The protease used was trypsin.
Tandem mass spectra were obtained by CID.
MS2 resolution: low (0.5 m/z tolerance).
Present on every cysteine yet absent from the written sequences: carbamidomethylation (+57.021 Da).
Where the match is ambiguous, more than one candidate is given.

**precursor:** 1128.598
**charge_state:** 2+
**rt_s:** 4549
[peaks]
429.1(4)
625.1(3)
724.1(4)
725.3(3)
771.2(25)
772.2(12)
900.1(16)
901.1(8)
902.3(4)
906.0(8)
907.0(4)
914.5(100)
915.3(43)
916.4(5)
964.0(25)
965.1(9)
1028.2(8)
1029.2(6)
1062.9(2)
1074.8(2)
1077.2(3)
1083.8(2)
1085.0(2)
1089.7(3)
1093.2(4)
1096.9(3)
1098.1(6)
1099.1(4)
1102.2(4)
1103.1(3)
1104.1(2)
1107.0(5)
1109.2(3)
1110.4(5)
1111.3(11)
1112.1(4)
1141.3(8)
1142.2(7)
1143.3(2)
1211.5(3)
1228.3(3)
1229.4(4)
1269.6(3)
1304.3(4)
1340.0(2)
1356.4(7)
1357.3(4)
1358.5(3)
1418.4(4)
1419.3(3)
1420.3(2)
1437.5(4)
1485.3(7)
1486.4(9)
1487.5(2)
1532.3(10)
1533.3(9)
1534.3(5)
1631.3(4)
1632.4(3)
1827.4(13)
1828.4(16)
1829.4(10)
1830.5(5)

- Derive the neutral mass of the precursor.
  The calculation (m/z − 1.00728) × 2 returns 2255.181 Da.

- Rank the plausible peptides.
  DTIVPVVNNYLQEPTDLVAR (99%)

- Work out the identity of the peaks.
  771.2 [y7]; 900.1 [y8]; 1028.2 [y9]; 1141.3 [y10]; 1304.3 [y11]; 1418.4 [y12]; 1532.3 [y13]; 914.5 [y16++]; 964.0 [y17++]; 429.1 [b4]; 625.1 [b6]; 724.1 [b7]; 1228.3 [b11]; 1356.4 [b12]; 1485.3 [b13]; 1211.5 [b11-NH3]; 772.2 [y7 13C]; 901.1 [y8 13C]; 1142.2 [y10 13C]; 1357.3 [b12 13C]; 1419.3 [y12 13C]; 1533.3 [y13 13C]

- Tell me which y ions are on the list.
  y7, y8, y9, y10, y11, y12, y13, y16 and y17.

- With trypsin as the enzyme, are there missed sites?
  None were missed.

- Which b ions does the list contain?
  b4, b6, b7, b11, b12 and b13.

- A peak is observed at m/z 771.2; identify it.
  The peak at m/z 771.2 comes from y7, that is, the last 7 residues (PTDLVAR), charge 1+.